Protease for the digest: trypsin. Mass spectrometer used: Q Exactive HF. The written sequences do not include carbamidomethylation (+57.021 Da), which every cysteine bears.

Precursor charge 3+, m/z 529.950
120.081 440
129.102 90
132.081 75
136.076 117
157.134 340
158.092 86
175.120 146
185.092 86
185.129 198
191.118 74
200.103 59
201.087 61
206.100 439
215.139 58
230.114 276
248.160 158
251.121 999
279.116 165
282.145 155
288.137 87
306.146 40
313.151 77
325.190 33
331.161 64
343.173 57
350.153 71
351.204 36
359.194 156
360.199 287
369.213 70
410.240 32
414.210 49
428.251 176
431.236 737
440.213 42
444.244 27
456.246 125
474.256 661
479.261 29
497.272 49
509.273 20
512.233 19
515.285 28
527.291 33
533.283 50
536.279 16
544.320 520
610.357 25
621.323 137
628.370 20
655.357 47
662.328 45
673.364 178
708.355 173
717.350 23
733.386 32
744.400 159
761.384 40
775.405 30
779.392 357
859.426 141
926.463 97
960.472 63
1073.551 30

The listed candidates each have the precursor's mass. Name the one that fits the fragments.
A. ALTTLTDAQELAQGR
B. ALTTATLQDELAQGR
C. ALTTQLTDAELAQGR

(C)

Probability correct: 99%
Explained peaks:
- a2, 157.134
- y1-17, 158.092
- y1, 175.120
- b2, 185.129
- TTQ-18 internal, 313.151
- TTQ internal, 331.161
- y3-17, 343.173
- y3, 360.199
- b4-18, 369.213
- y4-17, 414.210
- y4, 431.236
- LTTQ internal, 444.244
- b5-18, 497.272
- b5, 515.285
- y5-17, 527.291
- y5, 544.320
- b6-18, 610.357
- b6, 628.370
- y6-18, 655.357
- y6, 673.364
- y7, 744.400
- y8, 859.426
- y9, 960.472
- y10, 1073.551